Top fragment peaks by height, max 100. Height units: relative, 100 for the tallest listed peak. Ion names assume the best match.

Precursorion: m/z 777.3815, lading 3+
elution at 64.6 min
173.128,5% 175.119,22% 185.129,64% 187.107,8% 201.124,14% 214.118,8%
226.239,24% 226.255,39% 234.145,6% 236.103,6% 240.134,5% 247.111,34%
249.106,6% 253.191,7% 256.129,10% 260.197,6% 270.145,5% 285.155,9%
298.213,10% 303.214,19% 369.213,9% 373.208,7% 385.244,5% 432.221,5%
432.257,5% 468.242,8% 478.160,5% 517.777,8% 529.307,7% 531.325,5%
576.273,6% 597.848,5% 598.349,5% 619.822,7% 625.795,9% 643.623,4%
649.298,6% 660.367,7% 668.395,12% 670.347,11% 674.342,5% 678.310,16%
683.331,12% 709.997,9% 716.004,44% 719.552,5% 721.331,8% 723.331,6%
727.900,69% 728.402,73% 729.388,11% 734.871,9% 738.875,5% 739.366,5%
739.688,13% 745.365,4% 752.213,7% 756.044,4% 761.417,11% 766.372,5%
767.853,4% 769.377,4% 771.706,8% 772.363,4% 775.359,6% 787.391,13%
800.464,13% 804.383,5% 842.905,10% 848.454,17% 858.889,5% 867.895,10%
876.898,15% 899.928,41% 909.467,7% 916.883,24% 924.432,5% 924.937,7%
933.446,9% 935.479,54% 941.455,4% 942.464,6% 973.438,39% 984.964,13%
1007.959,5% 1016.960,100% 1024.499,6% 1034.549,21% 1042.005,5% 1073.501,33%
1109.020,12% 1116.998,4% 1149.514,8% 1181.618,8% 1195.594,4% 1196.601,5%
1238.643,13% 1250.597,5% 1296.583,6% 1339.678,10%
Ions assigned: y1 175.12, y2 303.21, y3 432.26, y4 531.33, y5 660.37, y6 761.42, y7 848.45, y8 935.48, y8²⁺ 468.24, y9 1034.55, y9²⁺ 517.78, y10 1181.62, y11 1238.64, y11²⁺ 619.82, y12 1339.68, y12²⁺ 670.35, y13²⁺ 734.87, y15²⁺ 842.91, y16²⁺ 899.93, y17²⁺ 973.44, y18²⁺ 1016.96, y18³⁺ 678.31, y19²⁺ 1073.50, y19³⁺ 716.00, y20²⁺ 1109.02, y20³⁺ 739.69, b2 185.13, b3 298.21, b4 385.24, b7 775.36, b11 1149.51, b12 1296.58, y14-H2O²⁺ 769.38, y18-CH4SO²⁺ 984.96, y18-H2O²⁺ 1007.96, precursor-CH4SO³⁺ 756.04, precursor-NH3³⁺ 771.71, internal-IS-CO 173.13, internal-VS 187.11, internal-IS 201.12, internal-SM[Oxidation]NE 478.16
Best hit: IAISM[Oxidation]NESETGFVSSTEVEKR 99%
PTMs: oxidation on M5
Molecular formula: C97H160N26O38S
Mass error: +5.1 ppm
Bonds covered: 20 of 20
Precursor neutral mass: 2329.123 Da
Order not fixed by the main ion series: none

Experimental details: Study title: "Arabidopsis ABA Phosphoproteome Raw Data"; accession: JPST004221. Sample from Arabidopsis thaliana. Conditions of this sample: strain: Col-0; genotype: wild type; material: shoot; treatment: abscisic acid (ABA); dose: 50 µM; time: 90 min; extract: phosphopeptide enrichment (HAMMOC). Proteins were proteolysed with trypsin. The peptide ions were fragmented by HCD; the mass spectrometer was Q Exactive.